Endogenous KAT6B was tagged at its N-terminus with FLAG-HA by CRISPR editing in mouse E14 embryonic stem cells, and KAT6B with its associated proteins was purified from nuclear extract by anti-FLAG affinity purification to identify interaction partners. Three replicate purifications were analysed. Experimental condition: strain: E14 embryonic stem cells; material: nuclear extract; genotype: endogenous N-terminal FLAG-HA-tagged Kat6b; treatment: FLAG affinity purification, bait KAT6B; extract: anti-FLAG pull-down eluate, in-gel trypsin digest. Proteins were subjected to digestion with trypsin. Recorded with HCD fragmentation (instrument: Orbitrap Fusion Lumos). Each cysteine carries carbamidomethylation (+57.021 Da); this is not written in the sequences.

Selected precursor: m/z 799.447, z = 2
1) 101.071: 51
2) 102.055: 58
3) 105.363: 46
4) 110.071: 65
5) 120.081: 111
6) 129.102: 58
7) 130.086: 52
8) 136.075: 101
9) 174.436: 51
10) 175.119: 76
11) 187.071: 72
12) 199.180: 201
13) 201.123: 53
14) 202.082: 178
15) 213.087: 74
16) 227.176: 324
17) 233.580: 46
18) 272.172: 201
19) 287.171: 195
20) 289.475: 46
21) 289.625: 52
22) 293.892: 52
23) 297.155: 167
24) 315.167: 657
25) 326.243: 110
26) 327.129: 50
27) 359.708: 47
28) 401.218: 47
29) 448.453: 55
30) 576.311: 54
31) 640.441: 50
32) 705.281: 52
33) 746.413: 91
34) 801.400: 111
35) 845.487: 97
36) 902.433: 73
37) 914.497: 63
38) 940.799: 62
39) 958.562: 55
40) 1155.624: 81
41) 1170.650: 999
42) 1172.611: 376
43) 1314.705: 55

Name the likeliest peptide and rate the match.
{"NSLLPDIVAVVQSSR": "99%"}

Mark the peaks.
101.07 immonium Q, 175.12 y1, 199.18 internal LL-CO, 201.12 internal SL, 202.08 b2, 213.09 internal PD, 227.18 internal LL, 287.17 a3, 297.16 b3-H2O, 315.17 b3, 576.31 y5, 746.41 y7, 845.49 y8, 958.56 y9, 1170.65 y11

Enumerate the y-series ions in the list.
y1, y5, y7, y8, y9 and y11.

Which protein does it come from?
Cancer-related nucleoside-triphosphatase homolog (Ntpcr, Q9CQA9), residues 175 to 189.

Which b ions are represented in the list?
b2 and b3.

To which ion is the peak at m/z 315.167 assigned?
Peak at m/z 315.167, assigned b3: the first 3 residues (NSL), charge 1+.